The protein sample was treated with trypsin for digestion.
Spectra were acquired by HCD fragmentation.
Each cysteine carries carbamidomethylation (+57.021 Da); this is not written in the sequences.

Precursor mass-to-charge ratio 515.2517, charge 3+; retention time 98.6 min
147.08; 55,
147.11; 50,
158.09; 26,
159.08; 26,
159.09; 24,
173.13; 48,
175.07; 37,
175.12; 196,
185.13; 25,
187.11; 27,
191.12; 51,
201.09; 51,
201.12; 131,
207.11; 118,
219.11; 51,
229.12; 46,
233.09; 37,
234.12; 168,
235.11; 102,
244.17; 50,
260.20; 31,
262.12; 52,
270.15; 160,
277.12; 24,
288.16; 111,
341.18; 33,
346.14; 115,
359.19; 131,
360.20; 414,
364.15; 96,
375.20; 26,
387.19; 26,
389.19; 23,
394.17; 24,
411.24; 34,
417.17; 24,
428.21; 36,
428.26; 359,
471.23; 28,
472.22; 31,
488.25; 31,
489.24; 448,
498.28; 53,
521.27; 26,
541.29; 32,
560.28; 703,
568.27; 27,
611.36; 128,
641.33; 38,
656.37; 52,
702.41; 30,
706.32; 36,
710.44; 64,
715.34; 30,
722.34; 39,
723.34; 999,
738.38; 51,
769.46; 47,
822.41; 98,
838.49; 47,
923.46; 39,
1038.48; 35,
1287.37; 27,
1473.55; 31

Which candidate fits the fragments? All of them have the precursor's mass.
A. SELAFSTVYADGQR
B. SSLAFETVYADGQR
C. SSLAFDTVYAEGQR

C
Matched b and y ions: 2 for A, 6 for B and 12 for C.

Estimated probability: 0.99
Assignments: 147.08 a2, 158.09 y1-NH3, 173.13 int SL-CO, 175.07 b2, 175.12 y1, 185.13 int LA, 191.12 int AF-CO, 201.09 int AE, 201.12 int SL, 207.11 int YA-CO, 219.11 int AF, 235.11 int YA, 270.15 b3-H2O, 288.16 b3, 341.18 b4-H2O, 346.14 int FDT-H2O, 359.19 b4, 360.20 y3, 364.15 int FDT, 471.23 y4-H2O, 472.22 y4-NH3, 488.25 b5-H2O, 489.24 y4, 560.28 y5, 722.34 b7, 723.34 y6, 822.41 y7, 923.46 y8, 1038.48 y9